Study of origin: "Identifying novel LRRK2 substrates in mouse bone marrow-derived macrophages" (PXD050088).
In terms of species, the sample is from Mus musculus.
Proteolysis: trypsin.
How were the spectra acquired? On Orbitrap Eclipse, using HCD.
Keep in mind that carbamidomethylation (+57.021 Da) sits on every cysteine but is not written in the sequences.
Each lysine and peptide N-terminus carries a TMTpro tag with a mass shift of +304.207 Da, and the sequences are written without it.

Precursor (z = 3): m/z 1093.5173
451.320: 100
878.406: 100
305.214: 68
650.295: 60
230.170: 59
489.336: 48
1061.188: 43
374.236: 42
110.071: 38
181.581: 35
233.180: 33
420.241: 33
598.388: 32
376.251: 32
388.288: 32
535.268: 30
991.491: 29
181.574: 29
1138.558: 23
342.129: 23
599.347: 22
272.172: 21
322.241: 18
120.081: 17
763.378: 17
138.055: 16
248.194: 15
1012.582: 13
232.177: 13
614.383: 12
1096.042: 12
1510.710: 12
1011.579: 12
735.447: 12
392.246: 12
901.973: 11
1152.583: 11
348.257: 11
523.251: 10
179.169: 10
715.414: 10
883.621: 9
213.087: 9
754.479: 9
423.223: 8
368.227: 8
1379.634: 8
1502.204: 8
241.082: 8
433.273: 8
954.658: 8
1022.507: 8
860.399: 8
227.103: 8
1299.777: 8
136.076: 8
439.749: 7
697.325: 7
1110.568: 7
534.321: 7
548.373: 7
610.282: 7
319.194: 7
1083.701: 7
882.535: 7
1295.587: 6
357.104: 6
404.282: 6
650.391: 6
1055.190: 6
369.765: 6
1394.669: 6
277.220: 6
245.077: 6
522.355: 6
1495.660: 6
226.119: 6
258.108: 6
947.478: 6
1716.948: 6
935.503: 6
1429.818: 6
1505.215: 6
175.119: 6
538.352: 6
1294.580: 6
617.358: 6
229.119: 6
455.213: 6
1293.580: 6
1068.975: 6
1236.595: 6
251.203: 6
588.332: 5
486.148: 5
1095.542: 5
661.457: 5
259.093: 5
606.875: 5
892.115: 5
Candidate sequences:
1. DDDIDLFGS[Phospho]DDEEESEEAKK, 98%
Modifications: phosphorylation on S9
Formula: C117[13C]21H216N25[15N]6O57P
Calculated monoisotopic mass: 3277.5221 Da
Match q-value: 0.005
Order not fixed by the main ion series: G8-E14
Interpreted peaks: y1 (451.32); b5 (878.41); intact tag (305.21); b3 (650.30); b1 (420.24); b2 (535.27); b6 (991.49); b7 (1138.56); immonium F (120.08); b4 (763.38); y14-H3PO4^2+ M+1 (1096.04); a1 (392.25); y2 (883.62); b10-H3PO4 (1379.63); y3 (954.66); b5-H2O (860.40); y6 (1299.78); a7 (1110.57); y4 (1083.70); y6^2+ (650.39); y14-H3PO4^2+ (1095.54); y5^2+ (606.88)